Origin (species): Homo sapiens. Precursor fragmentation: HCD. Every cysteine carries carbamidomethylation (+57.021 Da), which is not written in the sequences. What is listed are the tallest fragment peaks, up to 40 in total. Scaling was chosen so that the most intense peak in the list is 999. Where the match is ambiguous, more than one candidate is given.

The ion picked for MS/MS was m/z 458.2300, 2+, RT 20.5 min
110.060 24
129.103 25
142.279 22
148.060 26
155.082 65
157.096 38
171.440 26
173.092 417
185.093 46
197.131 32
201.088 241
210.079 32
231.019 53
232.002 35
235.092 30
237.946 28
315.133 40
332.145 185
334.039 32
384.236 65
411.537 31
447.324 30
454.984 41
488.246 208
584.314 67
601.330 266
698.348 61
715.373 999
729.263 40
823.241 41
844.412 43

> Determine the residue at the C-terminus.
The residue is glutamate (E).

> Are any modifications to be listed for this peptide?
No.

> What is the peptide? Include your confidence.
- AENLRPSE (confidence 99%)

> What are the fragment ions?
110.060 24 ?
129.103 25 ?
142.279 22 ?
148.060 26 y1+
155.082 65 ?
157.096 38 internal PS-CO
171.440 26 ?
173.092 417 a2+
185.093 46 internal PS
197.131 32 ?
201.088 241 b2+
210.079 32 ?
231.019 53 ?
232.002 35 ?
235.092 30 y2+
237.946 28 ?
315.133 40 b3+
332.145 185 y3+
334.039 32 ?
384.236 65 internal NLR
411.537 31 ?
447.324 30 ?
454.984 41 ?
488.246 208 y4+
584.314 67 b5+
601.330 266 y5+
698.348 61 y6-NH3+
715.373 999 y6+
729.263 40 ?
823.241 41 ?
844.412 43 y7+

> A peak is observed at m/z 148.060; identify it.
The annotation at m/z 148.060 is y1+, which stands for the last residue (E), charge 1+.

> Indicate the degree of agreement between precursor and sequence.
Computed m/z 458.2302, giving -0.3 ppm error.